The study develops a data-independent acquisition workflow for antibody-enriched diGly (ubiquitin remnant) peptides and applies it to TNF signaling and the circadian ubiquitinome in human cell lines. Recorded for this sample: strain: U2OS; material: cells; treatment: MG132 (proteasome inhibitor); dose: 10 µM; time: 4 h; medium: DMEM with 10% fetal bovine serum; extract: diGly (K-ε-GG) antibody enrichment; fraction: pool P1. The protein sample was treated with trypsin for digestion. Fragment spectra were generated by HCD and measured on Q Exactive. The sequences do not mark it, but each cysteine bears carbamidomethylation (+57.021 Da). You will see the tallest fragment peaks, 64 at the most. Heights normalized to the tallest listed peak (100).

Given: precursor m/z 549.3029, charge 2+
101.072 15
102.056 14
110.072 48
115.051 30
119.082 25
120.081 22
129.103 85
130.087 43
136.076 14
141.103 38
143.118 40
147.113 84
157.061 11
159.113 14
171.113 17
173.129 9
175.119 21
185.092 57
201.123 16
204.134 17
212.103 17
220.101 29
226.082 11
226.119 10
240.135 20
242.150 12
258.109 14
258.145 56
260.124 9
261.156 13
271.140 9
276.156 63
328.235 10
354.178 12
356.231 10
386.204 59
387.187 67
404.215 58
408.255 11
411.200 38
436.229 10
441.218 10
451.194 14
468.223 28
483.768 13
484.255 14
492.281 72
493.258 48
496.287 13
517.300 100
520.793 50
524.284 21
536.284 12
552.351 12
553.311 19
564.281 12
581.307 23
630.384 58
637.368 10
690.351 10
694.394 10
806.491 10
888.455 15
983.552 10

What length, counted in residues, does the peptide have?
The peptide has 8 residues.

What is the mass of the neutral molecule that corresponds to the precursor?
From (m/z − 1.00728) × 2 we get 1096.591 Da.

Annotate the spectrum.
| m/z | ion |
|---|---|
| 147.113 | y1 +K |
| 276.156 | y2 +E |
| 404.215 | y3 +Q |
| 517.300 | y4 +I |
| 630.384 | y5 +L |
| 226.082 | b2 +[-17.0265]-QN |
| 468.223 | b3 +K[+114.0429] |
| 581.307 | b4 +L |
| 694.394 | b5 +I |
| 129.103 | y1-H2O |
| 130.087 | y1-NH3 |
| 258.145 | y2-H2O |
| 386.204 | y3-H2O |
| 387.187 | y3-NH3 |
| 451.194 | b3-NH3 |
| 564.281 | b4-NH3 |
| 553.311 | a4 |
| 101.072 | Q immonium |
| 102.056 | E immonium |

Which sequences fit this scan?
[-17.0265]-QNK[+114.0429]LIQEK, 0.99

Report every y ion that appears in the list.
y1, y2, y3, y4 and y5.